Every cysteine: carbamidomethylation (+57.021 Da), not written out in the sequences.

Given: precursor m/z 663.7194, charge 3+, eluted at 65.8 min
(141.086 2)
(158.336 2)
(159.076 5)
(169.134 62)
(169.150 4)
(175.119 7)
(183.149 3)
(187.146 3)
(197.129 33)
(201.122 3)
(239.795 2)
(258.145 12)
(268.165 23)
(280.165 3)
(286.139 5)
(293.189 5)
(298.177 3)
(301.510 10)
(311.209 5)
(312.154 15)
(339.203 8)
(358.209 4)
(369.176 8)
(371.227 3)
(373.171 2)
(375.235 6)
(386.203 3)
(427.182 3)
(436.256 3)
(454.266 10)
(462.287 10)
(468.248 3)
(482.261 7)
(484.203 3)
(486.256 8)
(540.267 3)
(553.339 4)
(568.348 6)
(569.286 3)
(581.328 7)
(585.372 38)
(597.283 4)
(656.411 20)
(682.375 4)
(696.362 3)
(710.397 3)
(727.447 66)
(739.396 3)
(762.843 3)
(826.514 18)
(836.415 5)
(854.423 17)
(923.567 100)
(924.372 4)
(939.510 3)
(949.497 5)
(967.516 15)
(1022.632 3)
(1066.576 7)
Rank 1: TGVLDPVDGLVPVAAPLSIR
Certainty: very strong, 99%
Alternative assignments: nothing close
Modifications: none
Molecular formula: C90H153N23O27
Theoretical neutral mass: 1988.1306 Da
Bond coverage: 14 of 19
Fragment matches: {"y(9)": 923.567, "y(7)": 727.447, "int(PV-CO)": 169.134, "y(5)": 585.372, "int(PV)": 197.129, "int(PVA)": 268.165, "y(6)": 656.411, "y(8)": 826.514, "b(9)": 854.423, "b(10)": 967.516, "int(DPV)": 312.154, "b(3)": 258.145, "y(9)++": 462.287, "int(PVAA)": 339.203, "b(5)": 486.256, "int(PVDG)": 369.176, "y(1)": 175.119, "b(11)": 1066.576, "int(PVDGLV)": 581.328, "int(PVDGL)": 482.261, "y(3)": 375.235, "y(5)-NH3": 568.348, "b(9)-H2O": 836.415, "y(5)++": 293.189, "int(DGL)": 286.139, "b(10)-H2O": 949.497, "b(2)": 159.076, "y(3)-NH3": 358.209, "b(7)": 682.375, "int(PLS)": 298.177, "a(10)": 939.510, "b(5)-H2O": 468.248, "y(10)": 1022.632, "int(DPVD)": 427.182, "int(PLS-H2O)": 280.165, "int(LS)": 201.122, "b(4)": 371.227, "int(PVAAP)": 436.256}

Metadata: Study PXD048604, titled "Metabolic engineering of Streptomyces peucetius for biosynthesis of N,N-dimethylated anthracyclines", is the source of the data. Origin (species): Streptomyces peucetius subsp. caesius. Proteins were proteolysed with trypsin. Precursors were fragmented using HCD; instrument: Q Exactive HF.